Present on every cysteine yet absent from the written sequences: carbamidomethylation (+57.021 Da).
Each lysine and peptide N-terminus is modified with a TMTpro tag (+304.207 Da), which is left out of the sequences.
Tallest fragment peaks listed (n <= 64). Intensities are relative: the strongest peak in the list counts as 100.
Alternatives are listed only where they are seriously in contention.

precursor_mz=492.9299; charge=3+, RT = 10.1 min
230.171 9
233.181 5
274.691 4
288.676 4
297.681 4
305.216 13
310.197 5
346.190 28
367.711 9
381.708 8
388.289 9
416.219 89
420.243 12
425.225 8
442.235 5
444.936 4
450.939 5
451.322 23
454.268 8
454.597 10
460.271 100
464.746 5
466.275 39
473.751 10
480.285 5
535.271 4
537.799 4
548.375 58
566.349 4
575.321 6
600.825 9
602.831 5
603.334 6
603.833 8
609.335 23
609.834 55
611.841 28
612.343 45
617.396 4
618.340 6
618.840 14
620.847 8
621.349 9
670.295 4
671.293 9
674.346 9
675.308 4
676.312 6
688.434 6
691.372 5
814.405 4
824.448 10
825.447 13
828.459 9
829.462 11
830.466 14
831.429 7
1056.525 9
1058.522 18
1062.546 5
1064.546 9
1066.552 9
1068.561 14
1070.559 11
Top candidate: DRDAS(ph)PK (confidence 99%)
Formula: C47[13C]14H104N13[15N]4O22P; Matched intensity: 42%; Cleavages seen: 6 of 6; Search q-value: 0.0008; From protein: Probable ATP-dependent RNA helicase DDX23 (Ddx23, D3Z0M9); Position in protein: 10-16; Protein's organism: Mus musculus; Precursor neutral mass: 1475.768 Da
Peaks accounted for: {"y1": 451.32, "y2": 548.38, "y2 2+": 274.69, "b1": 420.24, "b2 2+": 288.68, "b3": 691.37, "b3 2+": 346.19, "b4 2+": 381.71, "y3-H3PO4": 617.40, "y4-H3PO4": 688.43, "y6-H3PO4 2+": 480.29, "b3-NH3": 674.35, "b5-H3PO4": 831.43, "b5-H3PO4 2+": 416.22, "b6-H3PO4 2+": 464.75, "prec-H3PO4 3+": 460.27, "whole tag": 305.22}

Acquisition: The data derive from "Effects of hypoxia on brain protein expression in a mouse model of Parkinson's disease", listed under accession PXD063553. The sample material stems from Mus musculus. Conditions of this sample: strain: C57BL/6J; material: substantia nigra; extract: phosphopeptide enrichment (Fe-NTA); method: TMTpro multiplex, Orbitrap LC-MS/MS; mixed conditions: alpha-synuclein monomer or preformed fibril injection, normoxia (21% oxygen) or hypoxia (11% oxygen). Digestion was done with trypsin. Ions fragmented via HCD.